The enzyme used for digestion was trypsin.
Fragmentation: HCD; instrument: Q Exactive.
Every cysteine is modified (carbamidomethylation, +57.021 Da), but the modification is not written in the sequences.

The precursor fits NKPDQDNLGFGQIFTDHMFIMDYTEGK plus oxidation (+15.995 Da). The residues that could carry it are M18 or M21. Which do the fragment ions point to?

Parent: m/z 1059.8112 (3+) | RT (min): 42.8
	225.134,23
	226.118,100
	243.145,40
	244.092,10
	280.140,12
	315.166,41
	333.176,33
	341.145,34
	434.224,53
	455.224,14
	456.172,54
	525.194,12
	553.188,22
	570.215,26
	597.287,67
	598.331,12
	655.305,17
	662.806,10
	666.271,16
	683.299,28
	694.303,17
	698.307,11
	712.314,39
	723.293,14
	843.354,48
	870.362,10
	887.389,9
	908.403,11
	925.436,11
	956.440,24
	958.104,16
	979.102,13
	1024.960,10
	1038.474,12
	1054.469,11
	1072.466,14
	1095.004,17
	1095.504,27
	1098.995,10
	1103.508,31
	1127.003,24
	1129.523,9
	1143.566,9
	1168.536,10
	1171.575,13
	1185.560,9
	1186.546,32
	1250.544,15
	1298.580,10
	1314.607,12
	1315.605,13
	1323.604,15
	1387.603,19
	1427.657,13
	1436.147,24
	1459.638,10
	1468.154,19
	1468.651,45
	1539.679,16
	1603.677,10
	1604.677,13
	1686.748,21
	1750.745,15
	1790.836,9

So it is M18: NKPDQDNLGFGQIFTDHM(+15.99)FIMDYTEGK. Localization to M18 is in line with y7 at 843.354 and y8 at 956.440; localization to M21 is not.

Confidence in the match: 99%
Annotation:
ion	m/z
b2-H2O	225.134
b2-NH3	226.118
b2	243.145
internal DQ	244.092
y3-H2O	315.166
y3	333.176
b6-NH3++	341.145
y4	434.224
b4	455.224
internal PDQD	456.172
internal PDQDN	570.215
y5	597.287
internal PDQDNL	683.299
y11++	694.303
b6	698.307
y6	712.314
y7	843.354
b8-NH3	908.403
b8	925.436
y8	956.440
y25+++	979.102
y17++	1024.960
precursor-CH4SO+++	1038.474
y19-CH4SO++	1095.004
y19-CH4SO++ iso1	1095.504
y9	1103.508
y19++	1127.003
b10	1129.523
b11-H2O	1168.536
b11	1186.546
y10	1250.544
b12	1314.607
b12 iso1	1315.605
y11-CH4SO	1323.604
y11	1387.603
y25-CH4SO++	1436.147
y25-NH3++	1459.638
y25++	1468.154
y25++ iso1	1468.651
y13-CH4SO	1539.679
y13	1603.677
y13 iso1	1604.677
y14-CH4SO	1686.748
y14	1750.745
b16	1790.836